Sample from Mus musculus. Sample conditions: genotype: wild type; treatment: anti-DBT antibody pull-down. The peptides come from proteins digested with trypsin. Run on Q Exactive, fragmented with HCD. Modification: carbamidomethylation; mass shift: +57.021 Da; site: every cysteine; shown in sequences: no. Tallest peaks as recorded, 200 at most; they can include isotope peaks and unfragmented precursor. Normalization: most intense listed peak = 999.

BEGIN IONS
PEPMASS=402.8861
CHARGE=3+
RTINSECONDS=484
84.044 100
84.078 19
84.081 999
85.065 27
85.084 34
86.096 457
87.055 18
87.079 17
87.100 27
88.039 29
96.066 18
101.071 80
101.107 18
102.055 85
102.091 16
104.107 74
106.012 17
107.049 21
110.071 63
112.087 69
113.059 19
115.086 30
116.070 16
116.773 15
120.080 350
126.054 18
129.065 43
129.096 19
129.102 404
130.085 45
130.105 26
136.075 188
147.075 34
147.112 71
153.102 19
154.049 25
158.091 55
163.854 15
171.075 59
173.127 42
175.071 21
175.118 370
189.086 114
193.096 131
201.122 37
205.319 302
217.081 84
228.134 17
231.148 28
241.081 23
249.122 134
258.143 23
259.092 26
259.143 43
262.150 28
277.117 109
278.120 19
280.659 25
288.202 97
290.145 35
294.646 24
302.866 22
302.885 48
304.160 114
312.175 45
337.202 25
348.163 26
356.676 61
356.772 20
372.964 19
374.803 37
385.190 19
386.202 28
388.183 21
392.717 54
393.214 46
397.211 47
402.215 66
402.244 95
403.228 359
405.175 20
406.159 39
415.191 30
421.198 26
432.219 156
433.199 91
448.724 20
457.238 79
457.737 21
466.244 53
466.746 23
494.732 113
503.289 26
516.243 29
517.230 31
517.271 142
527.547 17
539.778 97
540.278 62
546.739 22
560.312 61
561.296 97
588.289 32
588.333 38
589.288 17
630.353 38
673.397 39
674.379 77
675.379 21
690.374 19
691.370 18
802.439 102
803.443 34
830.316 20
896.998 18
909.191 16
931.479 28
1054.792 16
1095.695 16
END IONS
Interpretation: KFEQ(+0.98)LKQER
Probability: 99%
Monoisotopic mass: 1205.6404 Da
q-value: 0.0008
Source protein: Polyadenylate-binding protein (Pabpc4, Q6PHQ9)
Residues: 279-287
Peak identities: 84.081: K-NH3 immonium; 86.096: L/I immonium; 175.118: y(1); 120.080: F immonium; 432.219: y(3); 304.160: y(2); 802.439: y(6); 84.044: E-H2O immonium; 539.778: y(8)^2; 102.055: E immonium; 101.071: Q immonium; 457.238: y(7)-H2O^2; 112.087: R-NH3 immonium; 540.278: y(8)^2+i; 560.312: y(4); 158.091: y(1)-NH3; 392.717: y(6)-H2O^2; 466.244: y(7)^2; 397.211: precursor-NH3^3; 393.214: y(6)-NH3^2; 259.143: b(2)-NH3; 406.159: int(FEQ(+0.98)); 673.397: y(5); 803.443: y(6)+i; 85.084: K-NH3 immonium+i; 517.230: b(4)-NH3; 415.191: y(3)-NH3; 516.243: b(4)-H2O; 931.479: y(7); 386.202: int(KQE); 87.100: L/I immonium+i; 280.659: y(4)^2; 337.202: y(5)^2; 466.746: y(7)^2+i; 457.737: y(7)-H2O^2+i; 388.183: b(3)-NH3; 101.107: a(1)